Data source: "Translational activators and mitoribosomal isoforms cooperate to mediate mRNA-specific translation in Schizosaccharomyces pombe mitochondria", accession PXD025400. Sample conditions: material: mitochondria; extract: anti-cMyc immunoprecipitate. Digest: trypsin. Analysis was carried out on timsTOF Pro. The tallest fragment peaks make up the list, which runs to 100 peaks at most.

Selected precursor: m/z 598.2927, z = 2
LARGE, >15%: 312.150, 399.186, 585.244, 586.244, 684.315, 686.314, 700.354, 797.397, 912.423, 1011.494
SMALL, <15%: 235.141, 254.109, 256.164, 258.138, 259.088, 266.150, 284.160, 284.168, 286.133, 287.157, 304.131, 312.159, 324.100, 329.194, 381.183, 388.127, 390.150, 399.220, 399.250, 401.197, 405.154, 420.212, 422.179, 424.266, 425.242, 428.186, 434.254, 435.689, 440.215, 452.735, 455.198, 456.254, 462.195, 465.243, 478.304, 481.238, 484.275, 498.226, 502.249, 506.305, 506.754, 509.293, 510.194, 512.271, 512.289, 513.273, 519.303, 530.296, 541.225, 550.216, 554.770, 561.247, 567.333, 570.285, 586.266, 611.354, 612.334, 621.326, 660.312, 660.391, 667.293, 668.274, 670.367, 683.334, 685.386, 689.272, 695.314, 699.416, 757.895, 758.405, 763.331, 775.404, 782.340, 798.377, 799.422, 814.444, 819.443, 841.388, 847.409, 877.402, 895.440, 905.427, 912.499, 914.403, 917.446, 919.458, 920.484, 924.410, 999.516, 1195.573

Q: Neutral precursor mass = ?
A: 1194.571 Da, calculated as (m/z − 1.00728) × 2.

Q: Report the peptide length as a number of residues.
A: Residue count: 10.

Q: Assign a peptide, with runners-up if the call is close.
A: SPVDIVYC(cam)SR
Posterior probability: 0.99

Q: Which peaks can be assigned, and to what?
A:
- 422.18: y3 +C(cam)SR
- 585.24: y4 +Y
- 684.32: y5 +V
- 797.40: y6 +I
- 912.42: y7 +D
- 1011.49: y8 +V
- 554.77: y9++ +P
- 284.16: b3 +SPV
- 399.19: b4 +D
- 512.27: b5 +I
- 405.15: y3-NH3
- 667.29: y5-NH3
- 266.15: b3-H2O
- 256.16: a3
- 484.28: a5
- 1195.57: prec
- 324.10: int. YC(cam)
- 425.24: int. PVDI